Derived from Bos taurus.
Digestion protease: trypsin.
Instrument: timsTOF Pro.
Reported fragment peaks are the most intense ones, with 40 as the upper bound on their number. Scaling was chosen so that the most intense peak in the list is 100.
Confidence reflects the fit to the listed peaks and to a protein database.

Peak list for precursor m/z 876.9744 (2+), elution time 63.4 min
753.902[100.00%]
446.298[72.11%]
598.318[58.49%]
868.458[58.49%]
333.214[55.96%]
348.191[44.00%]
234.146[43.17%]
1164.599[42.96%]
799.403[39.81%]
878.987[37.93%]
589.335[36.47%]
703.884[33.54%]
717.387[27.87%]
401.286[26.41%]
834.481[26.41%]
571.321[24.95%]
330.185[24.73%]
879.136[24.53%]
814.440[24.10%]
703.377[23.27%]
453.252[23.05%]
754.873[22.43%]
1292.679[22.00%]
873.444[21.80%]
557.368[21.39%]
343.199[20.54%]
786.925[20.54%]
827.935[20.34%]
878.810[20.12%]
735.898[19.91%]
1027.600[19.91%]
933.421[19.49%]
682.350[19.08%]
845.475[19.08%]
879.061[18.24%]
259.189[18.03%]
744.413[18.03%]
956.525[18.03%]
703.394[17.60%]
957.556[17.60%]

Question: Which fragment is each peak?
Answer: y2 234.15; b3-18 330.19; y3 333.21; TLQ internal 343.20; b3 348.19; y4 446.30; b5-18 571.32; b5 589.34; y11^2+ 703.38; y11^2+ 13C 703.88; b6 717.39; y12^2+ 753.90; y7 834.48; precursor-17^2+ 868.46; y9 1164.60; y10 1292.68

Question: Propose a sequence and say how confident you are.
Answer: FVTLQQW(+15.99)M(+15.99)LQLVSK
Confidence: fairly confident
Close rivals: none in contention